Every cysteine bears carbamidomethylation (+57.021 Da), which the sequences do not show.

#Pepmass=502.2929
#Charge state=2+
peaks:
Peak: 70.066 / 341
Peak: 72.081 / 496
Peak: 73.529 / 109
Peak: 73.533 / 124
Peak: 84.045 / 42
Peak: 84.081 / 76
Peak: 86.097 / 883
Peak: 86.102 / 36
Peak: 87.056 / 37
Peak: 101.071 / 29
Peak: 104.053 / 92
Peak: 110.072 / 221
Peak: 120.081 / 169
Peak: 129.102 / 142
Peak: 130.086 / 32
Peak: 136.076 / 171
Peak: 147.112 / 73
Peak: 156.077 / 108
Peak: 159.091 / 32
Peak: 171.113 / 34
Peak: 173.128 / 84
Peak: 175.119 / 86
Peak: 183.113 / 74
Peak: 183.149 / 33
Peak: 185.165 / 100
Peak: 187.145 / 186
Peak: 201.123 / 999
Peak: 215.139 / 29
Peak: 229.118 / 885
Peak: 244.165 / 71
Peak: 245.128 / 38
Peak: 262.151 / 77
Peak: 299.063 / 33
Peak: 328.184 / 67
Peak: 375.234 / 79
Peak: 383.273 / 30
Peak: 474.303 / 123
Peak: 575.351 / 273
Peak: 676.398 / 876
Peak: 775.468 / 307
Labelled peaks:
175.12  y1
262.15  y2
375.23  y3
474.30  y4
575.35  y5
676.40  y6
775.47  y7
229.12  b2
328.18  b3
245.13  y2-NH3
201.12  a2
72.08  imm(V)
86.10  imm(L/I)
Matches:
- DLVTTVLSR (confidence 0.99)
Calculated monoisotopic mass: 1002.5710 Da | Mass error: +0.3 ppm | Intensity explained: 67% | Backbone bonds with an ion: 7 of 8 | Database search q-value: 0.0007 | Observed mass: 1002.571 Da | Residues the ladder does not order: D1-L2

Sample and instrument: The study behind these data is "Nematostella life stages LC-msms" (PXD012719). The sample under study is from Nematostella vectensis. Digestion: trypsin. The peptides were measured on Q Exactive. The peak lists were processed by MaxQuant, which moves fragments of known charge to their 1+ m/z.